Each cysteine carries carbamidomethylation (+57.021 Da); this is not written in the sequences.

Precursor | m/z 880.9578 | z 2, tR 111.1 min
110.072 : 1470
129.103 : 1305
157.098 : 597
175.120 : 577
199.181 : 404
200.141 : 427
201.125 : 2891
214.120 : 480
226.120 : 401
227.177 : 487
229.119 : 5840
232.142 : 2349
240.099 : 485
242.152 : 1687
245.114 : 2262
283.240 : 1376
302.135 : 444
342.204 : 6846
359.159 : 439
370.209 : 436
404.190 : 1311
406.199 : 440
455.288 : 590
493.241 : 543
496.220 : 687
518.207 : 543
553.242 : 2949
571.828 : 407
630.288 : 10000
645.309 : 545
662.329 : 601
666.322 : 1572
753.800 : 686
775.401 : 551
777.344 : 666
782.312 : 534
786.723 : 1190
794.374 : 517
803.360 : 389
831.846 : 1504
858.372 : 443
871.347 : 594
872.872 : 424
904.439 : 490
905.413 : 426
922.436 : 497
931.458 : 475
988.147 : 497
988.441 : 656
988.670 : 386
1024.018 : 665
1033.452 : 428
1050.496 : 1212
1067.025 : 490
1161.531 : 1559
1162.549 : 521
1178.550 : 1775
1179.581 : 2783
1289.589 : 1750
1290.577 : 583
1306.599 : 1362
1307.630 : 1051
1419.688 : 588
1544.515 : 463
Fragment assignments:
m/z 245.114: y2+
m/z 302.135: y3+
m/z 359.159: y4+
m/z 496.220: y5+
m/z 553.242: y6+
m/z 666.322: y7+
m/z 794.374: y8+
m/z 922.436: y9+
m/z 1050.496: y10+
m/z 1178.550: y11+
m/z 1306.599: y12+
m/z 1419.688: y13+
m/z 229.119: b2+
m/z 342.204: b3+
m/z 455.288: b4+
m/z 777.344: y8-NH3+
m/z 904.439: y9-H2O+
m/z 905.413: y9-NH3+
m/z 1033.452: y10-NH3+
m/z 1161.531: y11-NH3+
m/z 1289.589: y12-NH3+
m/z 645.309: y12-NH3++
m/z 201.125: a2+
m/z 199.181: internal-IL-CO
m/z 227.177: internal-IL
m/z 242.152: internal-LQ
m/z 370.209: internal-LQQ
m/z 110.072: imm. H
Proposed peptide: DILLQQQQQLGHGGPE
Assignment confidence: very strong
Other candidates: none found
Monoisotopic mass: 1759.8853 Da
Cleavages seen: 13 of 15
Species: Homo sapiens

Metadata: Source species: Homo sapiens. Sample details: method: Q Exactive, LC-MS/MS. For these spectra the fragmentation method was HCD.